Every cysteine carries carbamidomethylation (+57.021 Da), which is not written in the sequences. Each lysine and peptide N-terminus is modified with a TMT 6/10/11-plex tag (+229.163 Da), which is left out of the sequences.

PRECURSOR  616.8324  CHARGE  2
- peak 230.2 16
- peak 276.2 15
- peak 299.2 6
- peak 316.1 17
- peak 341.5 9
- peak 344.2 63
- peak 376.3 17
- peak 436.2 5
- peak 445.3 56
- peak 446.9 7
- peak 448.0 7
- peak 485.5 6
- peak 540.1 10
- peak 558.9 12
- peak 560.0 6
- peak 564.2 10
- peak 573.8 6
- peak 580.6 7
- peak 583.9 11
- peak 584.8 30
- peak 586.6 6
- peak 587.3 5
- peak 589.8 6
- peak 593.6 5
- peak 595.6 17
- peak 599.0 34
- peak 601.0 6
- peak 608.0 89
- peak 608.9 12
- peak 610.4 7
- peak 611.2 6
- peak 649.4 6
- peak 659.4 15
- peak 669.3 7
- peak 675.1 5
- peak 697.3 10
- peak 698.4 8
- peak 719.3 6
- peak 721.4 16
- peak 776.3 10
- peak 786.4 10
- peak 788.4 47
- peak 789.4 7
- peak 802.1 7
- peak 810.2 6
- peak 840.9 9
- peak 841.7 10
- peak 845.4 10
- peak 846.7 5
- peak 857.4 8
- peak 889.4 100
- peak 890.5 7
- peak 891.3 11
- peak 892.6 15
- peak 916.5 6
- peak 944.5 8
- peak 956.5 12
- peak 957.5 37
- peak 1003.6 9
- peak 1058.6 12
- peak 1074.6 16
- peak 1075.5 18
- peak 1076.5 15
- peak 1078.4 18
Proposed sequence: NPAFEGVNR, probability 0.99
Modifications: only the fixed ones
Formula: C51[13C]4H86N15[15N]O16
Calculated monoisotopic mass: 1231.6512 Da
Share of listed intensity explained: 46%
Source protein: Rho GTPase-activating protein 29 (ARHGAP29, Q52LW3)
Location: 1050-1058
Taxon: Homo sapiens
Fragment annotation: 316.1 (a1), 344.2 (b1), 436.2 (y8-H2O 2+), 445.3 (y4), 608.0 (precursor-H2O 2+), 659.4 (b4), 721.4 (y6), 788.4 (b5), 789.4 (b5 isotope), 845.4 (b6), 889.4 (y8), 890.5 (y8 isotope), 916.5 (a7), 944.5 (b7), 1058.6 (b8)

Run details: The sample derives from Homo sapiens. Sample conditions: fraction: 17. Digestion enzyme: trypsin. Setup: Orbitrap Fusion Lumos, CID. The fragment scans are low resolution (about ±0.5 m/z).